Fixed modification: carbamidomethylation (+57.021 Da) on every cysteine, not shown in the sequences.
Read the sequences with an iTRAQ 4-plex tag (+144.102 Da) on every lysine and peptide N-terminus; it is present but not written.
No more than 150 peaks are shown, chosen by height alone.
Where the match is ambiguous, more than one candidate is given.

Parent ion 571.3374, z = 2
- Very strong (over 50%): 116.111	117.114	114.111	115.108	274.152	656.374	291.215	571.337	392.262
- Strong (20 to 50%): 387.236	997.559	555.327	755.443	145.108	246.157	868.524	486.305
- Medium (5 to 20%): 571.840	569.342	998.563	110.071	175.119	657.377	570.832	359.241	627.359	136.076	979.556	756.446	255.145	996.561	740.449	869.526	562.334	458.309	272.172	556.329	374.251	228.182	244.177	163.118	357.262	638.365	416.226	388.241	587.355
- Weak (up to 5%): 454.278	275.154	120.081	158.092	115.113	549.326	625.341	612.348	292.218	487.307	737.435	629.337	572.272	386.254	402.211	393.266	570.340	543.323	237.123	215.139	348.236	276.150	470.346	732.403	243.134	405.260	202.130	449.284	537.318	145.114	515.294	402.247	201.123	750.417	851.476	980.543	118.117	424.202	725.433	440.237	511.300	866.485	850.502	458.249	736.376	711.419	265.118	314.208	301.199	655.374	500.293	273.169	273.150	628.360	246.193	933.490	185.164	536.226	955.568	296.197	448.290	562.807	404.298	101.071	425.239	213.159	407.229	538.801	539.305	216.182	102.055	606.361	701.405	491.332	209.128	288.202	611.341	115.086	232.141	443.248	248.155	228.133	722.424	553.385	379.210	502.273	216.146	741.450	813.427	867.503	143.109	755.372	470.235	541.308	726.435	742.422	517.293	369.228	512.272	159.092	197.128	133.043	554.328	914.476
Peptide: EIVTYTK (99%)
Molecular formula: C47[13C]6H88N10[15N]2O15
Monoisotopic mass: 1140.6634 Da
Precursor mass error: -2.8 ppm
Intensity explained: 74%
Species: Mus musculus
Precursor neutral mass: 1140.660 Da
Fragment ions: 102.06 = immonium E; 114.11 = reporter; 115.11 = reporter; 115.11 = reporter; 116.11 = reporter; 117.11 = reporter; 118.12 = reporter isotope; 136.08 = immonium Y; 145.11 = cleaved tag; 185.16 = IV-CO internal; 201.12 = VT internal; 213.16 = IV internal; 237.12 = TY-CO internal; 246.16 = a(1)+; 265.12 = TY internal; 274.15 = b(1)+; 275.15 = b(1)+ isotope; 291.22 = y(1)+; 292.22 = y(1)+ isotope; 296.20 = IVT-H2O internal; 314.21 = IVT internal; 359.24 = a(2)+; 369.23 = b(2)-H2O+; 374.25 = y(2)-H2O+; 387.24 = b(2)+; 388.24 = b(2)+ isotope; 392.26 = y(2)+; 393.27 = y(2)+ isotope; 458.31 = a(3)+; 486.31 = b(3)+; 487.31 = b(3)+ isotope; 537.32 = y(3)-H2O+; 555.33 = y(3)+; 556.33 = y(3)+ isotope; 562.33 = precursor-H2O++; 569.34 = b(4)-H2O+; 570.34 = b(4)-H2O+ isotope; 571.34 = precursor++; 571.84 = precursor++ isotope; 587.36 = b(4)+; 638.37 = y(4)-H2O+; 656.37 = y(4)+; 657.38 = y(4)+ isotope; 722.42 = a(5)+; 732.40 = b(5)-H2O+; 737.44 = y(5)-H2O+; 750.42 = b(5)+; 755.44 = y(5)+; 756.45 = y(5)+ isotope; 868.52 = y(6)+; 869.53 = y(6)+ isotope

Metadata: Sampled organism(s): Mus musculus. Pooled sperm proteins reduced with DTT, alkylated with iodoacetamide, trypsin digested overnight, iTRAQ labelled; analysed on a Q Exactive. The sample: material: sperm; itraq mix: Cmtm4 knockout and wild type. Peptides were generated by digestion with trypsin. Analysis was carried out on Q Exactive.